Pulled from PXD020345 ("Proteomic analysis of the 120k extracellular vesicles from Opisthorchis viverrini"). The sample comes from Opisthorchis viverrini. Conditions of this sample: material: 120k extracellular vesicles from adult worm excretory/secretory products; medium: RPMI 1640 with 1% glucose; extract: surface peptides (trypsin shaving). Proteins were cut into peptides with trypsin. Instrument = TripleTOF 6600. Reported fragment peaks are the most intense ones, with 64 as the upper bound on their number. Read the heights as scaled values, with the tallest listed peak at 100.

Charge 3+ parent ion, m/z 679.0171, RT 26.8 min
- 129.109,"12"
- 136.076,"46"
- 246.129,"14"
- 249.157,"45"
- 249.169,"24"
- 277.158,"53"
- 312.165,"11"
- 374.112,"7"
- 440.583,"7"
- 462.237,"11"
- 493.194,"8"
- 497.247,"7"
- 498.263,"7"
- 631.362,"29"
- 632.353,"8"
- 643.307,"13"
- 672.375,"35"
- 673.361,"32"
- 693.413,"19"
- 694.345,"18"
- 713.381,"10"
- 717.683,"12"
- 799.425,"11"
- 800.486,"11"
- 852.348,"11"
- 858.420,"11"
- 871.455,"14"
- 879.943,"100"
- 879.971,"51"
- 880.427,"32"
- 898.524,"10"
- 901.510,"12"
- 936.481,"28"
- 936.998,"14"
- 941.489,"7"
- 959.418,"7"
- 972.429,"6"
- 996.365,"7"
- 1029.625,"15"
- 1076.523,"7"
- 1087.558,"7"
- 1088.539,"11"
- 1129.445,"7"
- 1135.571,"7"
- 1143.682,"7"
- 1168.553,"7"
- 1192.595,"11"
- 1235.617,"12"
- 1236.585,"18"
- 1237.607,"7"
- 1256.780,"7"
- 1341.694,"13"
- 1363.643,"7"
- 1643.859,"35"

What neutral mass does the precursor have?
It comes to 2034.029 Da, via (m/z − 1.00728) × 3.

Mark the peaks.
- immonium Y, 136.076
- a2, 249.157
- b2, 277.158
- internal DEE, 374.112
- y3, 462.237
- internal PLWT, 498.263
- y5, 672.375
- y6, 800.486
- b14-H2O(2+), 871.455
- y14(2+), 879.943
- b14(2+), 880.427
- y7, 901.510
- y15(2+), 936.481
- y8, 1029.625
- y9, 1143.682
- b11, 1363.643
- y13, 1643.859

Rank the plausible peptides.
YIDEEELNKTKPLWTR, probability 0.99

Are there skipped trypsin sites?
The sequence shows 1: after K9.